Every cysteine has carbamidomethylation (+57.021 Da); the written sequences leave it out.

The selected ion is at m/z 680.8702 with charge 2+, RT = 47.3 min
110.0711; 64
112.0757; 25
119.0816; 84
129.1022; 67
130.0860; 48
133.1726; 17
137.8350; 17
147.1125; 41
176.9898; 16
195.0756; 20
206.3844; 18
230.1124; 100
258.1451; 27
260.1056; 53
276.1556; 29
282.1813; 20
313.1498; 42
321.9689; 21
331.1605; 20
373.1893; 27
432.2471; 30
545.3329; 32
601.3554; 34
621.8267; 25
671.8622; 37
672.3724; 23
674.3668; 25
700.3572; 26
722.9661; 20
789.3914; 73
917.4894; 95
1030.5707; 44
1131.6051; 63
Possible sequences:
#1 TQTLKDELK[+27.9949]EK - good, 90%
Modifications: formylation on K9
Elemental formula: C58H101N15O22
Intensity explained: 62%
From protein: Prostaglandin-H2 D-isomerase (Ptgds, O09114)
Location: 152-162
Ions assigned:
110.0711; 64 <unassigned>
112.0757; 25 <unassigned>
119.0816; 84 <unassigned>
129.1022; 67 <y_1-H2O>
130.0860; 48 <y_1-NH3>
133.1726; 17 <unassigned>
137.8350; 17 <unassigned>
147.1125; 41 <y_1>
176.9898; 16 <unassigned>
195.0756; 20 <unassigned>
206.3844; 18 <unassigned>
230.1124; 100 <b_2>
258.1451; 27 <y_2-H2O>
260.1056; 53 <unassigned>
276.1556; 29 <y_2>
282.1813; 20 <unassigned>
313.1498; 42 <b_3-H2O>
321.9689; 21 <unassigned>
331.1605; 20 <b_3>
373.1893; 27 <unassigned>
432.2471; 30 <y_3>
545.3329; 32 <y_4>
601.3554; 34 <unassigned>
621.8267; 25 <y_10-NH3^2>
671.8622; 37 <p-H2O^2>
672.3724; 23 <unassigned>
674.3668; 25 <y_5>
700.3572; 26 <unassigned>
722.9661; 20 <unassigned>
789.3914; 73 <y_6>
917.4894; 95 <y_7>
1030.5707; 44 <y_8>
1131.6051; 63 <y_9>

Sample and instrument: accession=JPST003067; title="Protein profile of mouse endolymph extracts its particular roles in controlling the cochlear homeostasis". Sampled organism(s): Mus musculus. Recorded for this sample: strain: C57BL/6J. The peptides result from digestion with trypsin. The mass spectrometer was Q Exactive.